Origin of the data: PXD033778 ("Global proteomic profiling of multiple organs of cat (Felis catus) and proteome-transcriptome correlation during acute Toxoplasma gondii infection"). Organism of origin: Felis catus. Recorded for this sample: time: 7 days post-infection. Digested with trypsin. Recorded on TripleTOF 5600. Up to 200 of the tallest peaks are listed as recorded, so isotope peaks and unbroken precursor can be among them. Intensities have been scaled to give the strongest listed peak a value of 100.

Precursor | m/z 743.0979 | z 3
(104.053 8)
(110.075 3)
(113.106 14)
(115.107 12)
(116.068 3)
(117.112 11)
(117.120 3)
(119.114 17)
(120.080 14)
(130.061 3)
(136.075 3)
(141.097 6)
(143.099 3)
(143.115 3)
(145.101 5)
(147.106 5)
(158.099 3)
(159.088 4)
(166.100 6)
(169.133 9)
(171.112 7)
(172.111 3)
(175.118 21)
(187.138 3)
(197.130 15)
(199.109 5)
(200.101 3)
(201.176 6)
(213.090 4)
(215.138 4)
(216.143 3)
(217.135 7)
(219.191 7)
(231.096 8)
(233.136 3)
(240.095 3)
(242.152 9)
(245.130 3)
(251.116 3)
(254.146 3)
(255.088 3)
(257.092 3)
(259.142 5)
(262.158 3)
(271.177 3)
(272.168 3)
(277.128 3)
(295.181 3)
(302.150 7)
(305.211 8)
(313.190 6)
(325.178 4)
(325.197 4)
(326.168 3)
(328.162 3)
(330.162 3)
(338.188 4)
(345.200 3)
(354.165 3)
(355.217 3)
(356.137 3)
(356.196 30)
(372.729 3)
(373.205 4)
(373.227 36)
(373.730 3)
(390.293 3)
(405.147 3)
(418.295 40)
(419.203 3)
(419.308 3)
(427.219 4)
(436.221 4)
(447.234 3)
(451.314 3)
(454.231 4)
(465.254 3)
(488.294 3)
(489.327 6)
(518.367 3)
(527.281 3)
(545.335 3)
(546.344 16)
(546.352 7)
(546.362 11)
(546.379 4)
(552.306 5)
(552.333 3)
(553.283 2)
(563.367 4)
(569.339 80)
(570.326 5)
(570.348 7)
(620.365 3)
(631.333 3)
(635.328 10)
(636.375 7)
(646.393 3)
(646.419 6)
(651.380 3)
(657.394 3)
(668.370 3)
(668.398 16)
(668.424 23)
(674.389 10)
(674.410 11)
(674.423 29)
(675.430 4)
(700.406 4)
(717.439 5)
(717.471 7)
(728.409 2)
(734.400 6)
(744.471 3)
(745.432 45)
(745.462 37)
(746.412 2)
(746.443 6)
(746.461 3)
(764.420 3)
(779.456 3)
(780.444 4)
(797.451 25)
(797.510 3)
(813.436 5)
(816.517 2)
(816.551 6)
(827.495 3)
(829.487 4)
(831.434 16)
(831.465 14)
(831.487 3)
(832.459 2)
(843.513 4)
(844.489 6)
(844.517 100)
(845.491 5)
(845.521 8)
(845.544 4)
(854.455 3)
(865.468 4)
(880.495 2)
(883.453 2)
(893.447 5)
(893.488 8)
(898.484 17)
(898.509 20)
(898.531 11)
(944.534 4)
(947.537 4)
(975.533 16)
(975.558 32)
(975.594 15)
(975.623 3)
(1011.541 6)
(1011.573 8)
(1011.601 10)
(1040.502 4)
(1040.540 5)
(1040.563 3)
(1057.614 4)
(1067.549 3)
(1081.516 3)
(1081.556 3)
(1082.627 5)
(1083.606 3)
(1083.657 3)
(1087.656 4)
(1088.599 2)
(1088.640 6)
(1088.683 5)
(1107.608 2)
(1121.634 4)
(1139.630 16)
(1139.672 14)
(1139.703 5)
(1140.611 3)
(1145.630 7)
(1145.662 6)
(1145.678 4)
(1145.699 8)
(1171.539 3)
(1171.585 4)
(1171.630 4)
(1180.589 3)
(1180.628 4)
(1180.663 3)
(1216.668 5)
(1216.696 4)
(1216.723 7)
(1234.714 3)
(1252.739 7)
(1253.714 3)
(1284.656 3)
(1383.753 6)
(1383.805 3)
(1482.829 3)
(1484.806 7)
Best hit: [iTRAQ8plex]-LQQAVMLGALTEVPVPTR 99%
Formula: C92[13C]7H171N26[15N]O28S | Precursor error: +0.3 ppm | Explained intensity: 44% | Bonds covered: 14 of 17 | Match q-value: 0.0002 | Neutral mass: 2226.272 Da | Residues whose order the peaks leave open: P14-T17
Peak identities: y1 (175.118), y5 (569.339), y6 (668.398), y7 (797.451), y8 (898.509), y9 (1011.573), y10 (1082.627), y11 (1139.630), y11 2+ (570.326), y12 (1252.739), y13 (1383.753), y14 (1482.829), b1 (418.295), b2 (546.352), b3 (674.410), b5 (844.517), b6 (975.558), b7 (1088.640), b8 (1145.662), b9 (1216.696), y2-NH3 (259.142), y3-NH3 (356.196), y5-NH3 (552.306), y6-NH3 (651.380), y8-H2O (880.495), y11-H2O (1121.634), y12-H2O (1234.714), b3-NH3 (657.394), b5-NH3 (827.495), a2 (518.367), a3 (646.419), a5 (816.517), internal VP-CO (169.133), internal AV (171.112), internal VP (197.130), internal QA (200.101), internal LT (215.138), internal ML-CO (217.135), internal TE (231.096), internal ML (245.130), internal AVM (302.150), internal EVP (326.168), internal QQA (328.162), internal TEV (330.162), internal TEVP (427.219), imm M (104.053), intact tag (305.211), reporter (113.106), reporter (115.107), reporter (117.112), reporter (117.120), reporter (119.114), b5 13C (845.521)